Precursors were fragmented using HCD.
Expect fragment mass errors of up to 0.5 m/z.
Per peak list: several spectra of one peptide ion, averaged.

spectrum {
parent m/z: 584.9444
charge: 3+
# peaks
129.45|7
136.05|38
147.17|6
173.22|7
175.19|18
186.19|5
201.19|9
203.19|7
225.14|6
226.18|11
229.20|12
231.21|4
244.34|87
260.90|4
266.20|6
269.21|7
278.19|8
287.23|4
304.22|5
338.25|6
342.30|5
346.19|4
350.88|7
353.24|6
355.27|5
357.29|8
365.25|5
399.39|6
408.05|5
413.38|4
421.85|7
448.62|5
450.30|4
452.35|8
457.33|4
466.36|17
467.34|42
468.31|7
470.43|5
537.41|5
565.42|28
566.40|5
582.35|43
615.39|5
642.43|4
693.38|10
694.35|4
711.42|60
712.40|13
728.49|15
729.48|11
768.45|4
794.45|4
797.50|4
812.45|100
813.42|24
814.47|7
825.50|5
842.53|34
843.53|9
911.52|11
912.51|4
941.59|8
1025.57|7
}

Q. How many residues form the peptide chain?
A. 14 residues.

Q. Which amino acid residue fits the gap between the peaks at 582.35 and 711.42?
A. Peak-to-peak difference 129.07; matches glutamate (E), residue mass 129.04.

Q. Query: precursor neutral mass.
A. 1751.811 Da = 3 × (m/z − 1.00728).

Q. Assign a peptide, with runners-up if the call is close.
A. ISHQVYNVTEDYER
How sure: 0.99

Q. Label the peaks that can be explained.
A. 136.05 is imm. Y, 173.22 is a2, 175.19 is y1, 201.19 is b2, 287.23 is y2-NH3, 304.22 is y2, 338.25 is b3, 421.85 is b7(2+), 450.30 is y3-NH3, 466.36 is b4, 467.34 is y3, 468.31 is y3 iso1, 537.41 is a5, 565.42 is b5, 566.40 is b5 iso1, 582.35 is y4, 693.38 is y5-H2O, 711.42 is y5, 712.40 is y5 iso1, 728.49 is b6, 794.45 is y6-H2O, 812.45 is y6, 813.42 is y6 iso1, 825.50 is b7-NH3, 842.53 is b7, 843.53 is b7 iso1, 911.52 is y7, 912.51 is y7 iso1, 941.59 is b8, 1025.57 is y8

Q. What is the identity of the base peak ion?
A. The ion y6 gives the peak at m/z 812.45; it corresponds to the last 6 residues (TEDYER), charge 1+.